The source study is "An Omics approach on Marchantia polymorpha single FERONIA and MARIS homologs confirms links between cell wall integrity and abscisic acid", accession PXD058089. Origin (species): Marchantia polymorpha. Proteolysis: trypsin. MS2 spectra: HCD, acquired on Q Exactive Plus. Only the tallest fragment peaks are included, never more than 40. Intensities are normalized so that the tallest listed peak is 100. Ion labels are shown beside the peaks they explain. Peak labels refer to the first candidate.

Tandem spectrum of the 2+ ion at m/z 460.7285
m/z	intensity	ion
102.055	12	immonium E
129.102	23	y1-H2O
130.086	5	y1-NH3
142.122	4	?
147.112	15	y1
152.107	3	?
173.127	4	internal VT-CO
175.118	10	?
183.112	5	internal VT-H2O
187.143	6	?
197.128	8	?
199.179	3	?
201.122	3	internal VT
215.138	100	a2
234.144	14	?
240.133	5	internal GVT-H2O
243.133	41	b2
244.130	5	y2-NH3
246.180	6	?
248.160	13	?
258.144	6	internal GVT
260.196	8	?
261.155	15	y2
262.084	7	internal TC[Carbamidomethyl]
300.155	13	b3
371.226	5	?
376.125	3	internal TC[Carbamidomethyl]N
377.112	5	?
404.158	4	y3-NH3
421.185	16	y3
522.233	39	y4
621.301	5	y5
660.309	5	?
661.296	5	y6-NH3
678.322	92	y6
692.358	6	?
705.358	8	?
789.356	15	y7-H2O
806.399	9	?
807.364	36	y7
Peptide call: LEGVTC[Carbamidomethyl]NK - confident
Modified residues: carbamidomethylation on C6
Formula: C37H65N11O14S
Monoisotopic mass: 919.4433 Da
Precursor mass error: -0.9 ppm
Matched intensity: 81%
Protein match: alanine transaminase (AXG93_4620s2190, A0A176VX62)
Neutral mass: 919.442 Da
Stretches of unproven order: none